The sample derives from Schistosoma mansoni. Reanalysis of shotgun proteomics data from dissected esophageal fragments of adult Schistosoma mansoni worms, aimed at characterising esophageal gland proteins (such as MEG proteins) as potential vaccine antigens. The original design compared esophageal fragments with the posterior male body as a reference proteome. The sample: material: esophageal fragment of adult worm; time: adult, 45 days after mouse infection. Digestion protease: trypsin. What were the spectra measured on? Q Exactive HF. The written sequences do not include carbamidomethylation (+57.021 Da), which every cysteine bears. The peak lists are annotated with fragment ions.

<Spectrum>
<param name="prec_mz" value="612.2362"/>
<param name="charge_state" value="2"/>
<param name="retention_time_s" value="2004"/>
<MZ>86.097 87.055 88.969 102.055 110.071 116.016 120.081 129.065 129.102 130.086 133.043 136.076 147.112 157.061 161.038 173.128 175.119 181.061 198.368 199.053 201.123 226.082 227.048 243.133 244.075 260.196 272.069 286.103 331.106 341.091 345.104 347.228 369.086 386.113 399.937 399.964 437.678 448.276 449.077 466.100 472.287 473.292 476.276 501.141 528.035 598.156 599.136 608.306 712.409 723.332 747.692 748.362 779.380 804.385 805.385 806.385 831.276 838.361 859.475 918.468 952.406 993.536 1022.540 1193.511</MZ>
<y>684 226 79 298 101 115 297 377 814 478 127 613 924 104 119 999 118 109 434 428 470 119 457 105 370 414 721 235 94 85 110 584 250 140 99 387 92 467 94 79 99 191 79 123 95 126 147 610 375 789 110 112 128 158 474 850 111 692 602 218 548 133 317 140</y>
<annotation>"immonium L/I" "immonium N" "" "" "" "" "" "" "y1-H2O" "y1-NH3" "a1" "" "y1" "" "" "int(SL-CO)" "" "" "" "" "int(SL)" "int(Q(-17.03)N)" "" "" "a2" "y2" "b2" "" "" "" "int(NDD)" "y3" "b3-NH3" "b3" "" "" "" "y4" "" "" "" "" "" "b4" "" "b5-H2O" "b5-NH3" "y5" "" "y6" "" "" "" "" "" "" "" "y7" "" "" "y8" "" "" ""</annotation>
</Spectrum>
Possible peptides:
- CQ(-17.03)NDDCTSLK | strong
Modifications: ammonia loss on Q2; Chemical formula: C46H74N14O21S2; Theoretical neutral mass: 1222.4594 Da; Error: -1.3 ppm; Share of listed intensity explained: 55%; Bond coverage: 8 of 9; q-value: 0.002; Precursor neutral mass: 1222.458 Da; Order not shown by the fragments: C1-Q2